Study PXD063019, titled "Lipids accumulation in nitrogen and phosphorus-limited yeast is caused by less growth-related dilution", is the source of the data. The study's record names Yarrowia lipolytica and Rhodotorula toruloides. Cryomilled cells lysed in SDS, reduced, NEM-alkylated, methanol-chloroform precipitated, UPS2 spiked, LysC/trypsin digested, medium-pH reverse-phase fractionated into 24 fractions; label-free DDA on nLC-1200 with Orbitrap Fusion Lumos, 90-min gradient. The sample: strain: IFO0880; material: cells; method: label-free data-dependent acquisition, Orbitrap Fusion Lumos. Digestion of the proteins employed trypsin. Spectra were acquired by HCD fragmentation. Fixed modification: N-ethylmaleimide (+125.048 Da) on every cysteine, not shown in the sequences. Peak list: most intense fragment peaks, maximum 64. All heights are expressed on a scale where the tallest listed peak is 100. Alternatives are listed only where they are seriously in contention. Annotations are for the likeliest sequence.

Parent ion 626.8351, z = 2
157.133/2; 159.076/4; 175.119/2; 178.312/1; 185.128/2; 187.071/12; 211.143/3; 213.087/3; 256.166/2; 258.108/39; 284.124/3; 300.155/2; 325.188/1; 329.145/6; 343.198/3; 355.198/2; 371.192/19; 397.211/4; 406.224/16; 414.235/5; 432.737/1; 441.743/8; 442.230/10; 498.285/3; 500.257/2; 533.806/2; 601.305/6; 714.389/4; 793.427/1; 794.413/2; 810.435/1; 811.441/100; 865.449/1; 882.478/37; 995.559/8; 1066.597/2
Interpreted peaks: y1 175.12, y4 500.26, y5 601.31, y6 714.39, y7 811.44, y7^2+ 406.22, y8 882.48, y8^2+ 441.74, y9 995.56, y9^2+ 498.29, y10 1066.60, y10^2+ 533.81, b2 187.07, b3 258.11, b4 371.19, b5 442.23, y7-H2O 793.43, y7-NH3 794.41, y8-NH3 865.45, y8-H2O^2+ 432.74, a2 159.08, a4 343.20, a5 414.24, internal-AL-CO 157.13, internal-AL 185.13, internal-PL 211.14, internal-AAL 256.17
ID: DAALAPLTTSHR 0.99
Calculated mass: 1251.6571 Da | Precursor mass error: -1.2 ppm | Measured neutral mass: 1251.656 Da | Order not fixed by the main ion series: D1-A2, T9-H11